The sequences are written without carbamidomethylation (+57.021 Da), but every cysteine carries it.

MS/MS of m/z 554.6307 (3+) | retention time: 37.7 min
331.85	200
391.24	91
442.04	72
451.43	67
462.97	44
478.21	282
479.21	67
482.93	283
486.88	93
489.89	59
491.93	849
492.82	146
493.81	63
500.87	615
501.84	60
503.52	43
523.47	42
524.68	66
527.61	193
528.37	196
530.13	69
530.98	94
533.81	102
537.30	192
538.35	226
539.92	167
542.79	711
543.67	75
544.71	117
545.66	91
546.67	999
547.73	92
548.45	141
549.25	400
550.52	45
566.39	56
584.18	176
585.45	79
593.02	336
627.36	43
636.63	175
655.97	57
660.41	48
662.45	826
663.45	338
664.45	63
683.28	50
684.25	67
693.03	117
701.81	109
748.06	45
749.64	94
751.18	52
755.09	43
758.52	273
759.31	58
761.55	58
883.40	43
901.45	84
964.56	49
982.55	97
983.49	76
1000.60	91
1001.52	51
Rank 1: ELNNITDTVLASMLK
Conf.: 0.90
Close rivals: -
Modified residues: none | Formula: C71H124N18O25S | Calculated mass: 1660.8706 Da | Precursor error: -0.2 ppm | Matched intensity: 47% | Backbone bonds with an ion: 6 of 14 | Measured neutral mass: 1660.870 Da | Order not shown by the fragments: E1-I5, T6-T8, M13-K15
Assigned peaks: 491.93 b9-H2O++; 662.45 y6; 500.87 b9++; 549.25 y5; 663.45 y6 iso1; 593.02 b11++; 478.21 y4; 331.85 y6++; 584.18 b5; 636.63 b12++; 539.92 y10++; 693.03 b13-H2O++; 749.64 b14-H2O++; 1000.60 b9; 391.24 y3; 901.45 b8; 479.21 y4 iso1; 761.55 y7; 1001.52 b9 iso1; 883.40 b8-H2O

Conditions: Sampled organism(s): Eubacterium limosum. Sample conditions: strain: ATCC 8486; material: cells; medium: defined medium with 50 mM proline betaine; treatment: growth substrate proline betaine. Enzyme: trypsin. MS instrument: Orbitrap Fusion. Fragments were measured at unit resolution, so match them within 0.5 m/z.